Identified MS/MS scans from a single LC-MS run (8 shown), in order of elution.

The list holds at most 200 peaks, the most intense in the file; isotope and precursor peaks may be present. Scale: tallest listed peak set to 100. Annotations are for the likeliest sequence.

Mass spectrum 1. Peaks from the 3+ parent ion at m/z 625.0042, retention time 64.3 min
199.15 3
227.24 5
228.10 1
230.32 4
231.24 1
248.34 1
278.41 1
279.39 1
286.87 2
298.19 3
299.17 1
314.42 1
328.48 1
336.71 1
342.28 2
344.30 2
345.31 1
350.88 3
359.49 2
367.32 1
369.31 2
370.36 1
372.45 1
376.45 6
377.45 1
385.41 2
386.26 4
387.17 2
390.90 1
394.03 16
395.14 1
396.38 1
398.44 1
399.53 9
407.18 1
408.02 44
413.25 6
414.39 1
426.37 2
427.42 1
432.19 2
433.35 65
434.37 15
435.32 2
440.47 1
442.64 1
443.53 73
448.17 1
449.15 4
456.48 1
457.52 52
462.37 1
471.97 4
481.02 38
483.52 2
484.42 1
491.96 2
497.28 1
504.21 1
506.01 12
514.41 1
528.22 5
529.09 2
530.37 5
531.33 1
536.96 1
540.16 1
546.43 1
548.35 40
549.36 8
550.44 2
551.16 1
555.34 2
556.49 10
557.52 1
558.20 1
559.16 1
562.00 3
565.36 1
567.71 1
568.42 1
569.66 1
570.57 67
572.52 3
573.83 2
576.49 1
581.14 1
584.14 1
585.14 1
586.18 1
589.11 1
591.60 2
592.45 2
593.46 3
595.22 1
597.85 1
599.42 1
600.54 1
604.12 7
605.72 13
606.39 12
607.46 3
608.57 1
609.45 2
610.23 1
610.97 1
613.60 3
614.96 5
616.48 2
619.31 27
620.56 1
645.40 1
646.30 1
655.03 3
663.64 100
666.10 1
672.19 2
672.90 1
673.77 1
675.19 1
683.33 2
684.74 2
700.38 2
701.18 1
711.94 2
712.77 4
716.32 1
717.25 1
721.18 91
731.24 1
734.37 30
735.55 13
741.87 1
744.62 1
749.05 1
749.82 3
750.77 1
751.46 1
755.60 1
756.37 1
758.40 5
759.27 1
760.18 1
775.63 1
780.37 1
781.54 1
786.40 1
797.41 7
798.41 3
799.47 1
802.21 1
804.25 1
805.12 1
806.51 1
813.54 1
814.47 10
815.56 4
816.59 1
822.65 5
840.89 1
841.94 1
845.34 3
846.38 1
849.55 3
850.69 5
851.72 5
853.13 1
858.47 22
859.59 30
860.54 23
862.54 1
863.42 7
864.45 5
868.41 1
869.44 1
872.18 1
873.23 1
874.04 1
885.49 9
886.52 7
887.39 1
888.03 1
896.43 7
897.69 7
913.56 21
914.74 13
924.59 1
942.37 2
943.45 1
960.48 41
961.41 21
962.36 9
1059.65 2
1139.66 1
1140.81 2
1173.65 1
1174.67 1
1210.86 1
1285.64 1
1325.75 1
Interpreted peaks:
663.64: b9(2+)
721.18: b10(2+)
570.57: b7(2+)
433.35: y2
457.52: b5(2+)
408.02: b4(2+)
960.48: y7
548.35: y3
481.02: y7(2+)
734.37: y5
619.31: parent-H2O(3+)
961.41: y7 13C
913.56: b5
434.37: y2 13C
914.74: b5 13C
735.55: y5 13C
605.72: b8(2+)
506.01: b6(2+)
814.47: b4
885.49: a5
549.36: y3 13C
797.41: b4-NH3
863.42: y6
376.45: y1
864.45: y6 13C
815.56: b4 13C
386.26: b1
572.52: b2
798.41: b4-NH3 13C
350.88: b3(2+)
555.34: b2-NH3
377.45: y1 13C
Leading candidate: [+229.1629]-RWQNVPEADDGK[+229.1629]
Chance of being right: 99%
Matched intensity: 62%
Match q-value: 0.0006
Stretches of unproven order: none

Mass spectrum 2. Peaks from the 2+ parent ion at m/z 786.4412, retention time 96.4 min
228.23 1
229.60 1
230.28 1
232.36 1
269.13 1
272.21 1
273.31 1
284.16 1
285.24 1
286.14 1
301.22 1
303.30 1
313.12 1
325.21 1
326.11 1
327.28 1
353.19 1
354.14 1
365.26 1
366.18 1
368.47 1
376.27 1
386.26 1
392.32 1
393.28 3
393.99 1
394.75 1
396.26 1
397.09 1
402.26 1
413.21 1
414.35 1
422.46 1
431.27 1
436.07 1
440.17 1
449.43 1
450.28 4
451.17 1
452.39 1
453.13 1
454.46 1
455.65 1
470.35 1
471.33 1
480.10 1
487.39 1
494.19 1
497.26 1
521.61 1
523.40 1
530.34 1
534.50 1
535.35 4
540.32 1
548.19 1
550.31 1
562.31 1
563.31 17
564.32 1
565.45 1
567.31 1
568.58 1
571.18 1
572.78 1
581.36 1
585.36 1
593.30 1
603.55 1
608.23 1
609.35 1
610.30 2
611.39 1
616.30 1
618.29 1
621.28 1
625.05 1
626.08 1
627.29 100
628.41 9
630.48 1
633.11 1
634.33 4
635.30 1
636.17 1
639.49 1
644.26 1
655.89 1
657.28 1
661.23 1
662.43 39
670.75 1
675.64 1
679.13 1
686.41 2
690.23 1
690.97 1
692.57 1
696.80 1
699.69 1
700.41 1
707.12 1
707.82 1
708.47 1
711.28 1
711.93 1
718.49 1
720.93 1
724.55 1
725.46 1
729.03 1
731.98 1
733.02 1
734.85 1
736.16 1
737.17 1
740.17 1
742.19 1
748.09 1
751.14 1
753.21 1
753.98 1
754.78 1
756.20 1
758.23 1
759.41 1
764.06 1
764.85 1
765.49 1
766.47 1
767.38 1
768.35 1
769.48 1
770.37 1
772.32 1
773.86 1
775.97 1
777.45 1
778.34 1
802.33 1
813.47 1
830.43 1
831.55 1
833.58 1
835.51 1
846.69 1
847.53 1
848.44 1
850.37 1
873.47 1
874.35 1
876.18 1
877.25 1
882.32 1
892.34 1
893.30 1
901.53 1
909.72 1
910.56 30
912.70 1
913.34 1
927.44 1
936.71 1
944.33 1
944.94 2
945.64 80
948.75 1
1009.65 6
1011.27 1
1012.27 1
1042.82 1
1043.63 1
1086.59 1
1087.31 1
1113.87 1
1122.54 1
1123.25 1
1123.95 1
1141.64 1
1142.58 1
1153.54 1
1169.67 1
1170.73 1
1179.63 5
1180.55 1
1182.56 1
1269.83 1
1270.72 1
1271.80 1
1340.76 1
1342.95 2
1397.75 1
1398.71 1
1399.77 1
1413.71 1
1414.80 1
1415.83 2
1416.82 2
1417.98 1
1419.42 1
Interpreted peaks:
627.29: y6
945.64: b7
662.43: b4
910.56: y9
563.31: b3
628.41: y6 13C
1009.65: y10
1179.63: y12
634.33: a4
535.35: a3
450.28: b2
393.28: b1
564.32: b3 13C
1180.55: y12 13C
451.17: b2 13C
Leading candidate: [+229.1629]-YGLVPADPVQAGR
Chance of being right: 99%
Matched intensity: 84%
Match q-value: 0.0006
Stretches of unproven order: P5-D7, P8-R13

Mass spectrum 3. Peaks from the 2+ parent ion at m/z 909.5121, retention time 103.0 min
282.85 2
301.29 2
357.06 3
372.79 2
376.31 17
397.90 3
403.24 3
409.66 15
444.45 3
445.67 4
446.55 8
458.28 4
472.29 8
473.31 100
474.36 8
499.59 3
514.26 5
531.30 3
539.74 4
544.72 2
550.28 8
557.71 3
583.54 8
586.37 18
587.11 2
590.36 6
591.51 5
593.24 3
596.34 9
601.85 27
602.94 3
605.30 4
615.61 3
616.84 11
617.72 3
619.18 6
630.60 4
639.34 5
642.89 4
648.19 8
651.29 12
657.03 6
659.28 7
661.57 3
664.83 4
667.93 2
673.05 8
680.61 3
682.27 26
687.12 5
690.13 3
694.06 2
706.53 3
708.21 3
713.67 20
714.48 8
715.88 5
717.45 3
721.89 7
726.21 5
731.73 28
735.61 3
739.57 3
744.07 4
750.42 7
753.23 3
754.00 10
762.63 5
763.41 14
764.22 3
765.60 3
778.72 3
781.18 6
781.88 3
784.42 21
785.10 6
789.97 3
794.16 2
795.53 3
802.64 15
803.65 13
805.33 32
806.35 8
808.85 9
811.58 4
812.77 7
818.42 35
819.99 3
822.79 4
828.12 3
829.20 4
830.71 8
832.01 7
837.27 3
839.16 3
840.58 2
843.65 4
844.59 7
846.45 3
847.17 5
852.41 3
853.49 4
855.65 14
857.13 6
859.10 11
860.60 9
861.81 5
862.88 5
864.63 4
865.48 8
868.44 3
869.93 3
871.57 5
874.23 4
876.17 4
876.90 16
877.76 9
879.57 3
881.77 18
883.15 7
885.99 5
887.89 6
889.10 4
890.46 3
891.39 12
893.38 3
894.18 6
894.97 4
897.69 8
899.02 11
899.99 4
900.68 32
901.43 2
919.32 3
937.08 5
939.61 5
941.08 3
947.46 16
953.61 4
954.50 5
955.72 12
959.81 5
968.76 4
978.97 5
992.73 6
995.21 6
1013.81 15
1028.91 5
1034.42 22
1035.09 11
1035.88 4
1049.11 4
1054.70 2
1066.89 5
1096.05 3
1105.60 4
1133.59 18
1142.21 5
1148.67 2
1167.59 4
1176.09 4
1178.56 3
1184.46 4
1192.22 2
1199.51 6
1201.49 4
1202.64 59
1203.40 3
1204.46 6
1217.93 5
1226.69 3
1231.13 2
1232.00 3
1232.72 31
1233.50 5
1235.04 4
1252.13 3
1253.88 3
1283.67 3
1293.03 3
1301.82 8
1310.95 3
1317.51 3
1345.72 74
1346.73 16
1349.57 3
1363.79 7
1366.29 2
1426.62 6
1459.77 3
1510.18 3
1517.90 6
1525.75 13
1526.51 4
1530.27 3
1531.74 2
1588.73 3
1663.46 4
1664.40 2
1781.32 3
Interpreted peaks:
473.31: y2
1345.72: b11
900.68: parent-H2O(2+)
805.33: b6
1232.72: b10
1034.42: b8
784.42: y5
1133.59: b9
586.37: y3
376.31: y1
1346.73: y10
891.39: a7
806.35: b6 13C
474.36: y2 13C
472.29: b3
1517.90: y12
301.29: b1
901.43: b7-H2O
Leading candidate: [+229.1629]-AGNFADNDVVIPK[+229.1629]
Chance of being right: 99%
Matched intensity: 28%
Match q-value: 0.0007
Stretches of unproven order: G2-N3, F4-D6, N7-D8

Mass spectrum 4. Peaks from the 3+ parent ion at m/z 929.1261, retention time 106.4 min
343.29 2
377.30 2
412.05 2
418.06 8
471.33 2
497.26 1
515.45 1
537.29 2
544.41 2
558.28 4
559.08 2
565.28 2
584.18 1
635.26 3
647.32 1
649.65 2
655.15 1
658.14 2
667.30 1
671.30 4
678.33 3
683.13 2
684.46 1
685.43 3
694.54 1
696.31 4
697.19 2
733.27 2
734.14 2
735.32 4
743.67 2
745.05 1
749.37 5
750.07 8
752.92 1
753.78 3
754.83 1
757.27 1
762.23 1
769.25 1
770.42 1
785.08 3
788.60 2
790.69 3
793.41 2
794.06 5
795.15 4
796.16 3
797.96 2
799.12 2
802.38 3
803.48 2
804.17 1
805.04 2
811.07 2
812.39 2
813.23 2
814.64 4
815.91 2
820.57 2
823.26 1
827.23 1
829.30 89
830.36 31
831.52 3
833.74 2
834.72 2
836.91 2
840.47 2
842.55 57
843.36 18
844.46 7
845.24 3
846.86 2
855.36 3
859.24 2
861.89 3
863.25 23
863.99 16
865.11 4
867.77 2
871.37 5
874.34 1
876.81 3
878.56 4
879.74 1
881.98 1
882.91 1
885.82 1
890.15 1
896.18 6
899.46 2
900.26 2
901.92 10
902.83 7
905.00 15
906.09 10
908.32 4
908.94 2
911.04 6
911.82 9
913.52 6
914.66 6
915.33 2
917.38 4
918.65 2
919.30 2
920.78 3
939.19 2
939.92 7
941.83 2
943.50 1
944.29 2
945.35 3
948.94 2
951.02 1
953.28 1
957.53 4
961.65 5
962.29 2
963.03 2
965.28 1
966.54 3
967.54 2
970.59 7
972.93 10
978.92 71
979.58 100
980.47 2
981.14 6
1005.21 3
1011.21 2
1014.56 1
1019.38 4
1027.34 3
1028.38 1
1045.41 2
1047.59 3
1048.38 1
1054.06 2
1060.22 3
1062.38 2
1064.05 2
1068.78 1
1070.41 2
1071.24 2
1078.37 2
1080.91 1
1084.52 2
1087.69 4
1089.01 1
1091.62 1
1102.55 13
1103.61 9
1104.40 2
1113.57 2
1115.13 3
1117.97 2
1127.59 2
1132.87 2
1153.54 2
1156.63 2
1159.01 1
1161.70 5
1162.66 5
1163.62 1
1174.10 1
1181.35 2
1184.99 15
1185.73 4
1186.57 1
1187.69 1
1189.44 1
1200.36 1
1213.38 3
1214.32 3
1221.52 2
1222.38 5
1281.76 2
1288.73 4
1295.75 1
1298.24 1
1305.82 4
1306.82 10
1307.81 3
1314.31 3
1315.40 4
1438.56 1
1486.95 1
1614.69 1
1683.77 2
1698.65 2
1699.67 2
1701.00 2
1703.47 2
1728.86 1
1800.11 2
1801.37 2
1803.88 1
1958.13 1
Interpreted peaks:
829.30: y7
978.92: b16(2+)
842.55: b13(2+)
830.36: y7 13C
1184.99: b20(2+)
1102.55: y10
1103.61: y10 13C
418.06: y3
749.37: b11(2+)
1087.69: b7
558.28: b3
671.30: b4
802.38: b5
785.08: b12(2+)
471.33: b2
343.29: b1
1683.77: b13
559.08: b3 13C
Leading candidate: [+229.1629]-LQSLMERPLAEADGTDPQADQDR
Chance of being right: 99%
Matched intensity: 33%
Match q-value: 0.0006
Stretches of unproven order: E6-R7, P8-E11, G14-D16, P17-D20, Q21-R23

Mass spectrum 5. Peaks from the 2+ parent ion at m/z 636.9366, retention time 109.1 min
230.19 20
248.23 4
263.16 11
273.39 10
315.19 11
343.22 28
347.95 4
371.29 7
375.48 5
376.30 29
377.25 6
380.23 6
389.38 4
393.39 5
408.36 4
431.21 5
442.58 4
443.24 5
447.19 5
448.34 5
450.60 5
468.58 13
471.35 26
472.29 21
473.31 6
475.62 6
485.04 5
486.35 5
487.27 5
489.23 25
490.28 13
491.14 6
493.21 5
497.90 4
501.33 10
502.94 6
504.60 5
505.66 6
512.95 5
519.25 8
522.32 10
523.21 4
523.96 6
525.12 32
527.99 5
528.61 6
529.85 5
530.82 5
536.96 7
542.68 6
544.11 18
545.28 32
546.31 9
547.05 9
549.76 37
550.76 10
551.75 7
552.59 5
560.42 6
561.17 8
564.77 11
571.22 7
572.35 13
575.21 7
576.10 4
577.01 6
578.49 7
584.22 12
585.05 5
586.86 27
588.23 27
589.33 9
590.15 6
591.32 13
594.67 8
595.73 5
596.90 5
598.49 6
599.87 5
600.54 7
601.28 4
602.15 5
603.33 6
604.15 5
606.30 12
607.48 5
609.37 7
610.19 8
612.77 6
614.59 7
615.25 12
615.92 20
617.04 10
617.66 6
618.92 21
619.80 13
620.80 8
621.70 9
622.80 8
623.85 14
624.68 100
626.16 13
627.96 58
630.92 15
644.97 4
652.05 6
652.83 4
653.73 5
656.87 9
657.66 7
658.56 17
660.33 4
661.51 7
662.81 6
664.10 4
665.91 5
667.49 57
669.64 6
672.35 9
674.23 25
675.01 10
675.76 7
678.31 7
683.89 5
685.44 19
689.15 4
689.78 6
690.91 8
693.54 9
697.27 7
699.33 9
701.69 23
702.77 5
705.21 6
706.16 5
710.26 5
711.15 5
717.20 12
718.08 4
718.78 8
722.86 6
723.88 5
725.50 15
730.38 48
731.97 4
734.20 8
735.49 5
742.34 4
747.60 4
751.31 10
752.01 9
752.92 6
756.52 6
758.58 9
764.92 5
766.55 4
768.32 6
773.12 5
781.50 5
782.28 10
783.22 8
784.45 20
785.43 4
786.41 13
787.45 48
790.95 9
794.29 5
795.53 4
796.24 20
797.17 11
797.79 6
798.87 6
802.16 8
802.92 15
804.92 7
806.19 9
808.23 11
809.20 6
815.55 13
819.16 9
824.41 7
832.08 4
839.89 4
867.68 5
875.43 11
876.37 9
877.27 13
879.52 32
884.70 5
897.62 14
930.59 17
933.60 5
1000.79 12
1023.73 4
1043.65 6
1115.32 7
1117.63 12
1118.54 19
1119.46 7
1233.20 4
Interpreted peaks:
627.96: parent-H2O(2+)
667.49: b4-H2O
879.52: b6-H2O
376.30: y1
343.22: b1
471.35: b2
489.23: y2
784.45: b5
685.44: b4
930.59: y6
897.62: b6
572.35: b3
315.19: a1
377.25: y1 13C
Leading candidate: [+229.1629]-LQTLVLK[+229.1629]
Chance of being right: 99%
Matched intensity: 17%
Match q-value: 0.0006
Stretches of unproven order: none

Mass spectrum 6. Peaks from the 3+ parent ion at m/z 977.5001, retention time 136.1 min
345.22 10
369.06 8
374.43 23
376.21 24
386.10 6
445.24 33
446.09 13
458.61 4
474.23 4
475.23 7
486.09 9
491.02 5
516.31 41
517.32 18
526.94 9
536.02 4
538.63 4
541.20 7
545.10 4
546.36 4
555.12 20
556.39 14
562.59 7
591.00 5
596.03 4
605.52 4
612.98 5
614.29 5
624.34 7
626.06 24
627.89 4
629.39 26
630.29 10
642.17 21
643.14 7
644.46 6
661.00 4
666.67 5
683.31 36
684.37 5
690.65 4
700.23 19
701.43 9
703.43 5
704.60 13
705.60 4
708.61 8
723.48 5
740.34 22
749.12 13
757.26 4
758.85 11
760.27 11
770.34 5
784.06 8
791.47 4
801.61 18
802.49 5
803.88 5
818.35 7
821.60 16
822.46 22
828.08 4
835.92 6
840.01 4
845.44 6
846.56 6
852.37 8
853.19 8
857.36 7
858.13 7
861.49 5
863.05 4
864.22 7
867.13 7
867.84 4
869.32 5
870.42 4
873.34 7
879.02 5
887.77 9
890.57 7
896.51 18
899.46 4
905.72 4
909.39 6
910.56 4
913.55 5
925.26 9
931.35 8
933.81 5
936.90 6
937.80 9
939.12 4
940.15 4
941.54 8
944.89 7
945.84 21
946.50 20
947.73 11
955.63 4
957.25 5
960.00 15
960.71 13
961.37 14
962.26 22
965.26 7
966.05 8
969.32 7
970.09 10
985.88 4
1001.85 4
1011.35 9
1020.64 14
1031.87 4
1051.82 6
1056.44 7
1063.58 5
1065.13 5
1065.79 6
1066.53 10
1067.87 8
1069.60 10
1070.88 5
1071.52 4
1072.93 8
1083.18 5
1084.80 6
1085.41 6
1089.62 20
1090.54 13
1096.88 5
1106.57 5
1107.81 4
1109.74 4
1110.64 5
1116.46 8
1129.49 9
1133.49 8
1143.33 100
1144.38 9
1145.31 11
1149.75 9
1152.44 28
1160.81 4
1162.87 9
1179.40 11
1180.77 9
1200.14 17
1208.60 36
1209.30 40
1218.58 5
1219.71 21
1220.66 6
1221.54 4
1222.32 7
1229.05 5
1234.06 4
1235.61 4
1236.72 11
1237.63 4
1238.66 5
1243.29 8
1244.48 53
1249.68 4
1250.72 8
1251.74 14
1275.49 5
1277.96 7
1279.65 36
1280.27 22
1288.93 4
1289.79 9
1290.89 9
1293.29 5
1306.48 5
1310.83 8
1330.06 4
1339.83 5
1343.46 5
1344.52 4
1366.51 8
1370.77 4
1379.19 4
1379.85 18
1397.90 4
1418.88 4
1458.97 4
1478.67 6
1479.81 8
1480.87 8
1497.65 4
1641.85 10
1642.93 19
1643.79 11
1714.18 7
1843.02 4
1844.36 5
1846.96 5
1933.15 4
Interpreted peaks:
516.31: y5
1208.60: b20(2+)
683.31: y7-NH3 or b11(2+)
445.24: y4
629.39: y6
374.43: y3
740.34: b12(2+)
642.17: b4
1089.62: y10
700.23: y7
517.32: y5 13C
801.61: y8
821.60: b13(2+)
961.37: y9
446.09: y4 13C
1090.54: y10 13C
1145.31: y21(2+)
1641.85: b13
630.29: y6 13C
345.22: b1
1289.79: y12
701.43: y7 13C
1250.72: b10
852.37: b6
643.14: b4 13C
1478.67: b12
1218.58: y11
802.49: y8 13C
Leading candidate: [+229.1629]-DPLSPIQAQADLYAEQC[+57.0215]TALAAQAR
Chance of being right: 99%
Matched intensity: 24%
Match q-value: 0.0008
Stretches of unproven order: P2-S4, P5-I6, Q7-A10, D11-L12, Q23-R25

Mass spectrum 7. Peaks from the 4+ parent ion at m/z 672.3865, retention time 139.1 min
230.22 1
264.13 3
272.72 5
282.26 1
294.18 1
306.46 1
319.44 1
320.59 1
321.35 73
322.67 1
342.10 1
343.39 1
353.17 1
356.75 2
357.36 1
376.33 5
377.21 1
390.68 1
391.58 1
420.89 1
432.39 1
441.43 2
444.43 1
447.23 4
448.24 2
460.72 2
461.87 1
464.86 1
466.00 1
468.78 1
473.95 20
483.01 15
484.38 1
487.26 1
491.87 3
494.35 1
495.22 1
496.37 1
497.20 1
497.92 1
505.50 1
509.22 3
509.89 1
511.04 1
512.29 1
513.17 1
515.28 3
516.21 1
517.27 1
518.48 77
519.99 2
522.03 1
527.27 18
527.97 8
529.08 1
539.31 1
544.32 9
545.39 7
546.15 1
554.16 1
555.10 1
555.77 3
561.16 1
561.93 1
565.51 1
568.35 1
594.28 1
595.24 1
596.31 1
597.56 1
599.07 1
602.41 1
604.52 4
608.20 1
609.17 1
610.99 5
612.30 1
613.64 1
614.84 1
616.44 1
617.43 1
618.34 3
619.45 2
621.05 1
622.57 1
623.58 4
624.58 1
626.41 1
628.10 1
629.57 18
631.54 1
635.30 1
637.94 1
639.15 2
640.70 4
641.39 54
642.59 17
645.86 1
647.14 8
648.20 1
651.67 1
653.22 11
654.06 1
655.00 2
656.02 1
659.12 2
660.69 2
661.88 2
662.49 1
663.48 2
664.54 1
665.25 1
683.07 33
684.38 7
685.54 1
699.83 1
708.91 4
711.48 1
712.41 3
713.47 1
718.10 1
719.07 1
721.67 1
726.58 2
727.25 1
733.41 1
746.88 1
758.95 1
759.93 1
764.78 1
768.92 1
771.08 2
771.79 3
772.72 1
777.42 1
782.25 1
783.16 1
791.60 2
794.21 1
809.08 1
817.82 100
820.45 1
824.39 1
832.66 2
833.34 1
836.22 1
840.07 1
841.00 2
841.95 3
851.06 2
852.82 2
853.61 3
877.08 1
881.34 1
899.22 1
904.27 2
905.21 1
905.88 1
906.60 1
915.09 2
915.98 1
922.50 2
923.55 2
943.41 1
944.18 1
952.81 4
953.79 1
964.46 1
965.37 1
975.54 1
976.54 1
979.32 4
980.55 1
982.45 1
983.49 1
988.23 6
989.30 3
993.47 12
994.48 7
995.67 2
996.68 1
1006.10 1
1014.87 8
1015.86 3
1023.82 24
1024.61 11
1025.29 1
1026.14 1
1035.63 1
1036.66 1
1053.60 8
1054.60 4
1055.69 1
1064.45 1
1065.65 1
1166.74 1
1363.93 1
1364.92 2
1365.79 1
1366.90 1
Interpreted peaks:
817.82: y14(2+)
321.35: y4(2+)
641.39: y4
683.07: b12(2+)
1023.82: b19(2+)
527.27: y3-NH3 or b9(2+)
993.47: y18-H2O(2+)
653.22: y11-H2O(2+) or y11-NH3(2+)
544.32: y3
1014.87: b19-H2O(2+)
1053.60: b9
988.23: b18(2+)
272.72: y3(2+)
376.33: y1
447.23: y2
1054.60: b9 13C
515.28: b3
712.41: y5
915.09: b16-H2O(2+)
356.75: y5(2+)
726.58: b13(2+)
377.21: y1 13C
713.47: y5 13C
516.21: b3 13C
Leading candidate: [+229.1629]-ITAPAPTTAPTLSFTFGAAPPAK[+229.1629]
Chance of being right: 99%
Matched intensity: 50%
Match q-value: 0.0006
Stretches of unproven order: I1-A3, P4-A9, P10-L12, F14-A18

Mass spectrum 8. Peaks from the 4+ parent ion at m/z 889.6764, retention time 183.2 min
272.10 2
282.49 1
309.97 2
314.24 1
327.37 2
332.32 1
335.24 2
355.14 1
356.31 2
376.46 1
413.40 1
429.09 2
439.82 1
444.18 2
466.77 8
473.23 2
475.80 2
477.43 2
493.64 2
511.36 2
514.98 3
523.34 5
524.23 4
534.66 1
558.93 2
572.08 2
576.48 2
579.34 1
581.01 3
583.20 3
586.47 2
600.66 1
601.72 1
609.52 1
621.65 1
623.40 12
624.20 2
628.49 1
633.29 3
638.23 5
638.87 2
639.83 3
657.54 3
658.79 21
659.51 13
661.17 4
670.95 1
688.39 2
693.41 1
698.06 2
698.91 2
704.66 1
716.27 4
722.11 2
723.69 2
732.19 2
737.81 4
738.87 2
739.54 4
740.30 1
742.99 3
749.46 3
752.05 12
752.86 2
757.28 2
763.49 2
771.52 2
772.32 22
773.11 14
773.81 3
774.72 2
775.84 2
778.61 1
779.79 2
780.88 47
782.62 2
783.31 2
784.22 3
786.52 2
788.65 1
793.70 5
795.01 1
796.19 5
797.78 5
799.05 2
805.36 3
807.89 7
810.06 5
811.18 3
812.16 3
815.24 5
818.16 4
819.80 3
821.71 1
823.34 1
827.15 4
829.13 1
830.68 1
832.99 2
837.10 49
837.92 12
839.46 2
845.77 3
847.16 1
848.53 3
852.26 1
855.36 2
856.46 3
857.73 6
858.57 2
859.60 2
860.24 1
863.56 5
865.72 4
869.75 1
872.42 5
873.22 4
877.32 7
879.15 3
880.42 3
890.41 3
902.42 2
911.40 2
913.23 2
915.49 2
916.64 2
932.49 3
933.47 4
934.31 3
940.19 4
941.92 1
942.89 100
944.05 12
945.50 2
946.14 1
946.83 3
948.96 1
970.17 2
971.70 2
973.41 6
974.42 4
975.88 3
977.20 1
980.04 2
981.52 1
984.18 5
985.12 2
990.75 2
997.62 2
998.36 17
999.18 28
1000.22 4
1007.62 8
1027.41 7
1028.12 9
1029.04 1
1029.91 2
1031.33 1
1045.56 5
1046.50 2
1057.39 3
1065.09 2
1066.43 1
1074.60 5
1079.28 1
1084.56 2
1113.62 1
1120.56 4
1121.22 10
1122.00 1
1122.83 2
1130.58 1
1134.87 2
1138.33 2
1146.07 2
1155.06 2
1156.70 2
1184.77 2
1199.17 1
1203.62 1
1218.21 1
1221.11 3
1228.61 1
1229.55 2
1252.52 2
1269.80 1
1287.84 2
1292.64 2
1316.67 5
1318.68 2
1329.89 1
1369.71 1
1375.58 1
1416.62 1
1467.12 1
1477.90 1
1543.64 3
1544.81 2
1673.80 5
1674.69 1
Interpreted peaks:
942.89: y17(2+)
837.10: b13(2+)
780.88: b12(2+)
999.18: y18(2+)
772.32: y13(2+)
658.79: b10(2+)
752.05: b11(2+)
623.40: b9(2+)
973.41: y8
638.23: y5
1316.67: b10
1045.56: b7
1120.56: y20(2+)
974.42: y8 13C
1543.64: y13
932.49: b6
1046.50: b7 13C
688.39: b4
1544.81: y13 13C
Leading candidate: [+229.1629]-FVPDPFIAEAWGLPATAPPMNMYATGDMC[+57.0215]R
Chance of being right: 90%
Matched intensity: 40%
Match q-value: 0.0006
Stretches of unproven order: F1-D4, P5-F6, A8-E9, P14-A17, P18-M22, Y23-T25, G26-R30

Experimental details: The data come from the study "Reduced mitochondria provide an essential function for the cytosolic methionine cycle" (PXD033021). Source organism: Paratrimastix pyriformis. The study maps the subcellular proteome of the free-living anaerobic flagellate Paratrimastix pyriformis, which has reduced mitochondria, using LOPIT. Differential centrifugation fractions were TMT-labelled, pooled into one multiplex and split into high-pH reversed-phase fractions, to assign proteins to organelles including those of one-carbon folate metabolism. Sample details: material: cells; tmt channels: differential centrifugation subcellular fractions (LOPIT). The peptides result from digestion with trypsin. Spectra were acquired by CID fragmentation; the instrument was Orbitrap Fusion. Fragment tolerance: 0.5 m/z.